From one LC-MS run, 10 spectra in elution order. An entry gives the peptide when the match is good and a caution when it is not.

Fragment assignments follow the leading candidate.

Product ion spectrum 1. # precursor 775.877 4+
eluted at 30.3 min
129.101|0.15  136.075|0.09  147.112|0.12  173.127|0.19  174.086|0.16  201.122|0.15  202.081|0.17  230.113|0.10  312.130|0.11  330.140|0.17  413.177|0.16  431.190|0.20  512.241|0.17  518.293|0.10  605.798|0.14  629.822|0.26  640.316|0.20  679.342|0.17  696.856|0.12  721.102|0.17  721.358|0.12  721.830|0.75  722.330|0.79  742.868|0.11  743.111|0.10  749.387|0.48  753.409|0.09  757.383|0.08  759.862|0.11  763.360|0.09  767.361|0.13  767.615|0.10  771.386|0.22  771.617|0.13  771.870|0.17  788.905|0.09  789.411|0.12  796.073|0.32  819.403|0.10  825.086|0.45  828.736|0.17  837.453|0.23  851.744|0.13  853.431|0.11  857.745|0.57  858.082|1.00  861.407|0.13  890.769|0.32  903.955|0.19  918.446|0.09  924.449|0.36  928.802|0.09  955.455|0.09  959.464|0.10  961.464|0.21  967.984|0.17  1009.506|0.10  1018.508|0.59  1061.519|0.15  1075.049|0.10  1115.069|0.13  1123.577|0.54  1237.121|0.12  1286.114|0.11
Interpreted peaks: y1-H2O at 129.101, y1 at 147.112, a2 at 174.086, y2-NH3 at 201.122, b2 at 202.081, internal QT at 230.113, b3-H2O at 312.130, b3 at 330.140, b4-H2O at 413.177, b4 at 431.190, b5-H2O at 512.241, y5 at 518.293, y18^3+ at 679.342, y20^3+ at 749.387, precursor-NH3^4+ at 771.617, precursor-NH3^4+ isotope at 771.870, y14^2+ at 788.905, y14^2+ isotope at 789.411, y22^3+ at 828.736, y15^2+ at 853.431, y23^3+ at 857.745, y23^3+ isotope at 858.082, y24^3+ at 890.769, y16^2+ at 903.955, y25^3+ at 924.449, y17-NH3^2+ at 959.464, y17^2+ at 967.984, y18-H2O^2+ at 1009.506, y18^2+ at 1018.508, y19^2+ at 1075.049, y20-NH3^2+ at 1115.069, y20^2+ at 1123.577, y23-H3PO4^2+ at 1237.121, y23^2+ at 1286.114
Assignment: NSQTVSGT(ph)PITQTESKKEENETISNVAK
Est. probability: 85%
Other contenders: NSQTVS(ph)GTPITQTESKKEENETISNVAK [10%]
The fragments leave the site open.
Calculated monoisotopic mass: 3099.4609 Da
Share of listed intensity explained: 57%
Cleavages seen: 14 of 27
From protein: Transcription regulatory protein SNF2 (SNF2, P22082)
Position in protein: 376-403
Organism: Saccharomyces cerevisiae

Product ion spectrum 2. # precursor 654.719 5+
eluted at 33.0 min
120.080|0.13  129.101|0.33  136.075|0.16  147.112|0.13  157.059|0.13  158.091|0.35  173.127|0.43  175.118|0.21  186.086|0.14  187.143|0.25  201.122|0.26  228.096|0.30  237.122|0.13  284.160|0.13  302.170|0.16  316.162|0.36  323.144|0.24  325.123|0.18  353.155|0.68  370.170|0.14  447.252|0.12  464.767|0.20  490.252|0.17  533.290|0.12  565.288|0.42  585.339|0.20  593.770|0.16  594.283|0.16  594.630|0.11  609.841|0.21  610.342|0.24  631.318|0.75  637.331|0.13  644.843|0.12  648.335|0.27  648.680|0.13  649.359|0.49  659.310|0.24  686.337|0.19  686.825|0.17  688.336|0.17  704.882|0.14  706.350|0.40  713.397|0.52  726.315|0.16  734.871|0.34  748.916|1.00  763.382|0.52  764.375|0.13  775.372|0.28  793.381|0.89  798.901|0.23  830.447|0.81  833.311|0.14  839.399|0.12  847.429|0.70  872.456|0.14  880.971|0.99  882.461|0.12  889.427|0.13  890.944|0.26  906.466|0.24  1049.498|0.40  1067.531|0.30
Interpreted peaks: F immonium at 120.080, y1-H2O at 129.101, y1 at 147.112, a2 at 158.091, b2 at 186.086, y14^3+ at 490.252, y5 at 533.290, y17^3+ at 565.288, y13^2+ at 686.337, y14^2+ at 734.871, y15^2+ at 763.382, y16^2+ at 798.901, y17^2+ at 847.429, y18^2+ at 890.944
Assignment: NAPLDSKDEN(deam)FASVSPAGPSSVHNAKN(deam)GTLDK
Est. probability: 65%
Other contenders: N(deam)APLDSKDENFASVSPAGPSSVHNAKN(deam)GTLDK [5%]; NAPLDSKDEN(deam)FASVSPAGPSSVHN(deam)AKNGTLDK [5%]; NAPLDSKDENFASVSPAGPSSVHN(deam)AKNGTLDK selected as M+1 [5%]
From protein: Transcription regulatory protein SNF2 (SNF2, P22082)
Position in protein: 344-375
Organism: Saccharomyces cerevisiae

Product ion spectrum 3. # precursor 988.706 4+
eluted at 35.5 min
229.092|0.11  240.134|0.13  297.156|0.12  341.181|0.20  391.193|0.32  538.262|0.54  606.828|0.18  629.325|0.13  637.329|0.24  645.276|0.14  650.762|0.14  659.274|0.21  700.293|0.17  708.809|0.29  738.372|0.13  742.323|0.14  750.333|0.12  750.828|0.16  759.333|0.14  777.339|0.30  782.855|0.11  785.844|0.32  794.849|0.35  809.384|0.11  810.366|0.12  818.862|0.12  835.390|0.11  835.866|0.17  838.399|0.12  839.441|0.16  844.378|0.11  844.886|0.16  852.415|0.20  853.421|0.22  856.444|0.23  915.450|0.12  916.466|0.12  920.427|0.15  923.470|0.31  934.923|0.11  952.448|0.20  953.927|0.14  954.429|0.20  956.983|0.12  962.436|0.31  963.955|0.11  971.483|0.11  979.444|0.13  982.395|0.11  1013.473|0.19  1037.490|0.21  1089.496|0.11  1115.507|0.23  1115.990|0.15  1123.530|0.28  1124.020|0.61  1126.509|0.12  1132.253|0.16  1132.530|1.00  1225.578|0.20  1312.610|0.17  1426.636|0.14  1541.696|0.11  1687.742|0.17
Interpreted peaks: b2 at 229.092, internal PAA at 240.134, internal PAAT at 341.181, y3 at 391.193, y4 at 538.262, y5 at 637.329, b12-NH3^2+ at 650.762, b12^2+ at 659.274, b13-NH3^2+ at 700.293, b13^2+ at 708.809, y6 at 738.372, b14-H2O^2+ at 750.333, b14-NH3^2+ at 750.828, b14^2+ at 759.333, b15-H2O^2+ at 785.844, b15^2+ at 794.849, y7-NH3 at 835.390, b16-NH3^2+ at 835.866, b16^2+ at 844.378, b16^2+ isotope at 844.886, y7 at 852.415, y7 isotope at 853.421, y8 at 923.470, y18-NH3^2+ at 953.927, y18-NH3^2+ isotope at 954.429, y18^2+ at 962.436, b19^2+ at 963.955, y9 at 1037.490, b22-H2O^2+ at 1089.496, y22-H2O^2+ at 1123.530, y22-NH3^2+ at 1124.020, y22^2+ at 1132.530, y11 at 1225.578, y12 at 1312.610, y13 at 1426.636, b31-NH3^2+ at 1541.696, b16 at 1687.742
Assignment: NNSN(deam)NKTSNNNNVTAVPAATPANTNNSTSNANTVFSER selected as M+1
Est. probability: 80%

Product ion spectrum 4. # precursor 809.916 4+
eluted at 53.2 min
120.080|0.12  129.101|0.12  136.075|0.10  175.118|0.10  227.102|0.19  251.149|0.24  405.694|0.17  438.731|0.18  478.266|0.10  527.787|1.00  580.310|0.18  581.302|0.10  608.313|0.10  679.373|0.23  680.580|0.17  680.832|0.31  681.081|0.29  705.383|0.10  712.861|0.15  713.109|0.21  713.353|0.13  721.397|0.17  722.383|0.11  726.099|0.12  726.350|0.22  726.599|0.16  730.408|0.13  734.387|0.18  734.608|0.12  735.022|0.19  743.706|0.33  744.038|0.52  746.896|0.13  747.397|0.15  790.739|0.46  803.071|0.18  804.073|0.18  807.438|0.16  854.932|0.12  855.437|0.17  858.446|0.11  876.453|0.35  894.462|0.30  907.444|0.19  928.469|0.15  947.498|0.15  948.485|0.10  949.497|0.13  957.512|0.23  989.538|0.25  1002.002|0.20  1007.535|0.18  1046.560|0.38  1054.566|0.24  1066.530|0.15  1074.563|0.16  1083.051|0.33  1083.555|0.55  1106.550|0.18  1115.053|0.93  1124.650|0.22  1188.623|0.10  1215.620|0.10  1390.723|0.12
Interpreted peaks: F immonium at 120.080, Y immonium at 136.075, y1 at 175.118, b2 at 251.149, y6^2+ at 405.694, b8-H2O^2+ at 438.731, b5 at 580.310, b11-H2O^2+ at 608.313, b6 at 679.373, y18^3+ at 743.706, y18^3+ isotope at 744.038, y12^2+ at 746.896, y12^2+ isotope at 747.397, b7 at 807.438, y14^2+ at 854.932, y14^2+ isotope at 855.437, b8-H2O at 876.453, b8 at 894.462, y15^2+ at 928.469, b9-H2O at 989.538, y16^2+ at 1002.002, b9 at 1007.535, y17^2+ at 1066.530, y18-CH4SO^2+ at 1083.051, y18-CH4SO^2+ isotope at 1083.555, y18-NH3^2+ at 1106.550, y18^2+ at 1115.053, b11-H2O at 1215.620
Assignment: IHSIEVQSLPEFFTN(deam)RIPSKTPEVYM(ox)R selected as M+1
Est. probability: 90%
Calculated monoisotopic mass: 3234.6383 Da
Share of listed intensity explained: 48%
Cleavages seen: 13 of 26
From protein: SWI/SNF complex subunit SWI3 (SWI3, P32591)
Position in protein: 319-345
Organism: Saccharomyces cerevisiae

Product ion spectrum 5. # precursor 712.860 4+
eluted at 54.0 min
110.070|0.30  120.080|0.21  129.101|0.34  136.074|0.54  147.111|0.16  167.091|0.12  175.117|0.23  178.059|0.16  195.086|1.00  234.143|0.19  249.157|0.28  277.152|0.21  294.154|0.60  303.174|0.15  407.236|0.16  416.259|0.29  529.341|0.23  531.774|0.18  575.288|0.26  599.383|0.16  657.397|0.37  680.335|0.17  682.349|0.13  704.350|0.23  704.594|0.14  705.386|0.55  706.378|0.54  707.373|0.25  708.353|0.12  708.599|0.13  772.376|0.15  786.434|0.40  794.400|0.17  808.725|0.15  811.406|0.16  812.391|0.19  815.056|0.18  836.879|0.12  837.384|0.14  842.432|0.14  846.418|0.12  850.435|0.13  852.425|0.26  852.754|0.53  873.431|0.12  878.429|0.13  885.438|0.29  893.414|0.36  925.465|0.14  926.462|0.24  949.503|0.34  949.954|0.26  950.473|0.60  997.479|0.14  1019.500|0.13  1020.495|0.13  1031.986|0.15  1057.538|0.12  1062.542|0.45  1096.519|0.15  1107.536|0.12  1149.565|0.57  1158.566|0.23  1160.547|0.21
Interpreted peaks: H immonium at 110.070, F immonium at 120.080, y1-H2O at 129.101, y1 at 147.111, a2 at 167.091, b2 at 195.086, y2 at 234.143, b3 at 294.154, b4 at 407.236, y6 at 705.386, precursor-H2O^4+ at 708.353, precursor-NH3^4+ at 708.599, b7 at 811.406, y21^3+ at 852.425, y21^3+ isotope at 852.754, y22^3+ at 885.438, y16^2+ at 926.462, b8 at 997.479, y17^2+ at 1019.500, y9 at 1057.538
Assignment: GHVLQFEWHQN(deam)SLLTNTHPNFLSK
Est. probability: 60%
Other contenders: GHVLQFEWHQ(deam)NSLLTNTHPNFLSK [20%]
The fragments leave the site open.
From protein: Transcription regulatory protein SNF2 (SNF2, P22082)
Position in protein: 547-570
Organism: Saccharomyces cerevisiae

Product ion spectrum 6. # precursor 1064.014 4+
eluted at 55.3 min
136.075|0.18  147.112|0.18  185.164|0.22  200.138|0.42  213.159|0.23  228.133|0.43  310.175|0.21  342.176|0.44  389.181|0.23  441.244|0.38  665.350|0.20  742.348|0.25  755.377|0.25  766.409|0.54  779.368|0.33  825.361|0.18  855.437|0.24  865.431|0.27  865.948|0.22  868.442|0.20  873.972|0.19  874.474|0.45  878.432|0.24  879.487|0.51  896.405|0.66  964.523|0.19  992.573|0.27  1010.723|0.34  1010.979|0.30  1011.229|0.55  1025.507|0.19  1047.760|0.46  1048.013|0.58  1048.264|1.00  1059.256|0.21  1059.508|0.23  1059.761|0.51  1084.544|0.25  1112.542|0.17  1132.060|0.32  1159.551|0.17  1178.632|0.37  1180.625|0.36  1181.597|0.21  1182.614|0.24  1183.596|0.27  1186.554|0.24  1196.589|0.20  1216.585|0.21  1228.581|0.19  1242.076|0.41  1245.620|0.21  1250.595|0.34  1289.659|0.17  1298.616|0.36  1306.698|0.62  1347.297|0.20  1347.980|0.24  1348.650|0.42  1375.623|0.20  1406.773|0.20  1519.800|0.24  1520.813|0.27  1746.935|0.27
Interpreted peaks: Y immonium at 136.075, y1 at 147.112, a2 at 185.164, y2-H2O at 200.138, b2 at 213.159, y13^2+ at 779.368, b14^2+ at 825.361, y22^3+ at 868.442, y34^4+ at 1010.723, y34^4+ isotope at 1010.979, y34^4+ 2nd isotope at 1011.229, precursor-CH4SO^4+ at 1047.760, precursor-CH4SO^4+ isotope at 1048.013, precursor-CH4SO^4+ 2nd isotope at 1048.264, precursor-H2O^4+ at 1059.256, precursor-NH3^4+ at 1059.508, precursor-NH3^4+ isotope at 1059.761, y19^2+ at 1132.060, y29^3+ at 1159.551, y10 at 1180.625, b21^2+ at 1242.076, y21^2+ at 1245.620, b22^2+ at 1298.616, y34^3+ at 1347.297
Assignment: VLYQSNATHDEDEFIVQHDQILVM(ox)ETSEEQTKFLAK selected as M+1
Est. probability: 90%
Calculated monoisotopic mass: 4251.0318 Da
Share of listed intensity explained: 41%
Cleavages seen: 10 of 35
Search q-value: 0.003
From protein: SWI/SNF global transcription activator complex subunit SWP82 (SWP82, P43554)
Position in protein: 136-171
Organism: Saccharomyces cerevisiae

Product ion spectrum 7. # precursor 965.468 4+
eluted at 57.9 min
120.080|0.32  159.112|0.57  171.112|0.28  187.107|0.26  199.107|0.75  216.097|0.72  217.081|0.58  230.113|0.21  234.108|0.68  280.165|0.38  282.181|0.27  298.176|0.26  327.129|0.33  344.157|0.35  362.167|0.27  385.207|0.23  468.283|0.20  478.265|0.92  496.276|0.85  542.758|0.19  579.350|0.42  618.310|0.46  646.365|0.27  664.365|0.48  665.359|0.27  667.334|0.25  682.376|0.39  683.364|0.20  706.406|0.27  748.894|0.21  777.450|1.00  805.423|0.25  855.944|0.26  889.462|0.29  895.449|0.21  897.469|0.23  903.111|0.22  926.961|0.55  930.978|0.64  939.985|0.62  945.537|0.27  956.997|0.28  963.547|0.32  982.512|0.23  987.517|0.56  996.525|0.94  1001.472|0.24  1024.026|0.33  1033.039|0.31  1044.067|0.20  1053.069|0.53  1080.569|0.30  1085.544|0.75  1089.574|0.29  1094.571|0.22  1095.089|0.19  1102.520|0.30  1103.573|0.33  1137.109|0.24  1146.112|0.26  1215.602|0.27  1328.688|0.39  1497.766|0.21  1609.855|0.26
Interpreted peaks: a2 at 159.112, b2 at 187.107, y2-H2O at 216.097, y2-NH3 at 217.081, y2 at 234.108, internal VPT-H2O at 280.165, internal PIA at 282.181, internal VPT at 298.176, y3-H2O at 344.157, y3 at 362.167, b4 at 385.207, internal PTPSL at 496.276, internal PSLPIA at 579.350, b7-H2O at 664.365, b7 at 682.376, b10-H2O at 945.537, b10 at 963.547, b20^2+ at 982.512, b21-H2O^2+ at 1024.026, b21^2+ at 1033.039, b22-H2O^2+ at 1080.569, b22^2+ at 1089.574, b23-H2O^2+ at 1137.109, b23^2+ at 1146.112
Assignment: SVPTPSLPIAPPVAPHDSEATLLTN(deam)SNNGSSNNNTQNT selected as M+1
Est. probability: 15%
Other contenders: SVPTPSLPIAPPVAPHDSEATLLTNSNNGSSN(deam)NNTQNT selected as M+1 [10%]; SVPTPSLPIAPPVAPHDSEATLLTN(deam)SNN(deam)GSSNNNTQNT [10%]; SVPTPSLPIAPPVAPHDSEATLLTNSNN(deam)GSSNN(deam)NTQNT [10%]

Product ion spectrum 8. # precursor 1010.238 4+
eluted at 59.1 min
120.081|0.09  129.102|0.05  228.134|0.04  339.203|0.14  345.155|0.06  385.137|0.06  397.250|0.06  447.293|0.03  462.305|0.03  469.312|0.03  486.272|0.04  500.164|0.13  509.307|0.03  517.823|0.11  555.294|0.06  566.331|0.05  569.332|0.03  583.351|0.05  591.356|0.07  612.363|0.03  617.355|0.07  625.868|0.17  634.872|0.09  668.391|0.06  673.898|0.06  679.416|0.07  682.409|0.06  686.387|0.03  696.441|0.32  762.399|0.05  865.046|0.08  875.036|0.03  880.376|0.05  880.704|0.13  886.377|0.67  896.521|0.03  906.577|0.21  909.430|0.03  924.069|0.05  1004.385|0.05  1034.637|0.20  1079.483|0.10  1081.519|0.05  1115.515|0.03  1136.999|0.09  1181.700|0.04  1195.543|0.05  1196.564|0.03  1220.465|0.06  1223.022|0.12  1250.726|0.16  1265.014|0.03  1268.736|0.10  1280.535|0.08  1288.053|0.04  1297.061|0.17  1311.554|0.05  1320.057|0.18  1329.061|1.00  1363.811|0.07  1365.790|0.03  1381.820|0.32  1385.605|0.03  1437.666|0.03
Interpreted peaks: F immonium at 120.081, y1-H2O at 129.102, internal LN at 228.134, b3-NH3 at 339.203, internal PN(deam)GD at 385.137, b7^2+ at 397.250, y4 at 447.293, b4 at 469.312, internal PLQF at 486.272, internal PN(deam)GDN(deam) at 500.164, b9-NH3^2+ at 509.307, b9^2+ at 517.823, b5-NH3 at 566.331, b5 at 583.351, b10^2+ at 591.356, b11-H2O^2+ at 625.868, b11^2+ at 634.872, b6-NH3 at 679.416, b12-H2O^2+ at 682.409, internal PLQFSL at 686.387, b6 at 696.441, y7 at 762.399, y25^3+ at 886.377, b8 at 906.577, y8 at 909.430, y26^3+ at 924.069, b9 at 1034.637, y20^2+ at 1079.483, y10 at 1081.519, y21^2+ at 1136.999, b10 at 1181.700, y23^2+ at 1223.022, b11-H2O at 1250.726, b11 at 1268.736, y24^2+ at 1280.535, y25-CH4SO^2+ at 1297.061, y25-H2O^2+ at 1320.057, y25^2+ at 1329.061, b12-H2O at 1363.811, b12 at 1381.820, y26^2+ at 1385.605, y13 at 1437.666
Assignment: KLNLNLPLQFSLPN(deam)GDN(deam)STTTNTDQNNATM(ox)GEETAKK
Est. probability: 85%
Other contenders: KLNLNLPLQFSLPN(deam)GDNSTTTN(deam)TDQNNATM(ox)GEETAKK [5%]
The fragments leave the site open.
Calculated monoisotopic mass: 4036.9171 Da
Share of listed intensity explained: 84%
Cleavages seen: 18 of 36
From protein: Transcription regulatory protein SNF12 (SNF12, P53628)
Position in protein: 218-254
Organism: Saccharomyces cerevisiae

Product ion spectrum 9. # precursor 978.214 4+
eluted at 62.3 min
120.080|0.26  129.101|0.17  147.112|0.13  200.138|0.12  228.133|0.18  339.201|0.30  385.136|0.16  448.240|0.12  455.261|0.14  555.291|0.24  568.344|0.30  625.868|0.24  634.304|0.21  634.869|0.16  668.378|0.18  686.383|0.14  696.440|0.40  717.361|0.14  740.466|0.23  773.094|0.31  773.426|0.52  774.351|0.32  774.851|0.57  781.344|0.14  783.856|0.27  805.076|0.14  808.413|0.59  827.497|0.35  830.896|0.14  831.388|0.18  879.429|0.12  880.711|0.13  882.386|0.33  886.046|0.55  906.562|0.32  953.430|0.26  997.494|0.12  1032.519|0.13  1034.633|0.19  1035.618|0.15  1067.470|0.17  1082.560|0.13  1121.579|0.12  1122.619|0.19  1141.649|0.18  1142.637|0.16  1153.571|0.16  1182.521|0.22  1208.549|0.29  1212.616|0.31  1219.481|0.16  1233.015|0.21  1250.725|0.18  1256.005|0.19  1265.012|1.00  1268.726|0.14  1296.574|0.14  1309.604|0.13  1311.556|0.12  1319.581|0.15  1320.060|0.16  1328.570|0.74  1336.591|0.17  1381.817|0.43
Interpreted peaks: F immonium at 120.080, y1-H2O at 129.101, y1 at 147.112, y2-H2O at 200.138, b3-NH3 at 339.201, internal PN(deam)GD at 385.136, y4 at 448.240, internal LNLN at 455.261, b11-H2O^2+ at 625.868, y6 at 634.304, b11^2+ at 634.869, internal PLQFSL at 686.383, b6 at 696.440, y7 at 781.344, y8 at 882.386, y9 at 953.430, b9 at 1034.633, y10 at 1067.470, y24-CH4SO^2+ at 1233.015, b11-H2O at 1250.725, y24-H2O^2+ at 1256.005, y24^2+ at 1265.012, b11 at 1268.726, b12 at 1381.817
Assignment: KLNLNLPLQFSLPN(deam)GDNSTTTNTDQN(deam)NATM(ox)GEETAK
Est. probability: 20%
Other contenders: KLNLNLPLQFSLPN(deam)GDNSTTTN(deam)TDQNNATM(ox)GEETAK [20%]; KLNLNLPLQFSLPN(deam)GDN(deam)STTTNTDQNNATM(ox)GEETAK [15%]; KLNLNLPLQFSLPN(deam)GDNSTTTNTDQ(deam)NNATM(ox)GEETAK [5%]
The fragments leave the site open.

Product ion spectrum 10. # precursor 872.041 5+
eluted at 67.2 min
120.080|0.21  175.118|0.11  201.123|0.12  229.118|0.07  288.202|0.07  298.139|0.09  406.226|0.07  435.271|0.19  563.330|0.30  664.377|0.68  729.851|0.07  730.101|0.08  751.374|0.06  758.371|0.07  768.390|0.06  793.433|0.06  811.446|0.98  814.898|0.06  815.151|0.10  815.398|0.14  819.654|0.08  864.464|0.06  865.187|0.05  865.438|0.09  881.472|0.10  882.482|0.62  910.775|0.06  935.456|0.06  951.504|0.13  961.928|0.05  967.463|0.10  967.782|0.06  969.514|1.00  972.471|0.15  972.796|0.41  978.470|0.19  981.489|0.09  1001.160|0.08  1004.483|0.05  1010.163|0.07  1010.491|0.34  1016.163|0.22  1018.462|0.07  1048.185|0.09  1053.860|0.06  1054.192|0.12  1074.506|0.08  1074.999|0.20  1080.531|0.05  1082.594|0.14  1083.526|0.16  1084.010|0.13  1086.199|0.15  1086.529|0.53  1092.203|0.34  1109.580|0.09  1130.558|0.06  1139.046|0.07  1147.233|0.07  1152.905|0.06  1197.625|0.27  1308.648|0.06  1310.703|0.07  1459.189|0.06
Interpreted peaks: F immonium at 120.080, y1 at 175.118, internal IS at 201.123, internal ID at 229.118, y2 at 288.202, y6^2+ at 406.226, y3 at 435.271, y4 at 563.330, y5 at 664.377, y6-H2O at 793.433, y6 at 811.446, y7-H2O at 864.464, y7 at 882.482, b25^3+ at 935.456, y8-H2O at 951.504, y8 at 969.514, b26^3+ at 978.470, b27^3+ at 1016.163, b28^3+ at 1053.860, b28^3+ isotope at 1054.192, b19-H2O^2+ at 1074.506, b19-NH3^2+ at 1074.999, y9 at 1082.594, b29^3+ at 1092.203, b20-NH3^2+ at 1139.046, y10 at 1197.625, y11 at 1310.703
Assignment: QDGSYTYHSTNKDNKAELIKPIQN(deam)GEIIDISAFTQFLR
Est. probability: 45%
Other contenders: QDGSYTYHSTN(deam)KDNKAELIKPIQNGEIIDISAFTQFLR [15%]; QDGSYTYHSTNKDN(deam)KAELIKPIQNGEIIDISAFTQFLR [15%]; QDGSYTYHSTNKDNKAELIKPIQNGEIIDISAFTQFLR selected as M+1 [10%]

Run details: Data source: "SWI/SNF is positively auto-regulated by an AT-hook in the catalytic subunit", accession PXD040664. The sample analysed here came from Saccharomyces cerevisiae. The study examines how the AT-hook in the catalytic subunit Snf2 regulates yeast SWI/SNF chromatin remodeling activity. Here, purified yeast SWI/SNF bound to nucleosomes was chemically crosslinked and analysed by crosslinking mass spectrometry to map contacts of the AT-hook with the SnAC and ATPase domains and with histones. Cleaved with trypsin. How were the spectra acquired? On LTQ Orbitrap Elite, using HCD.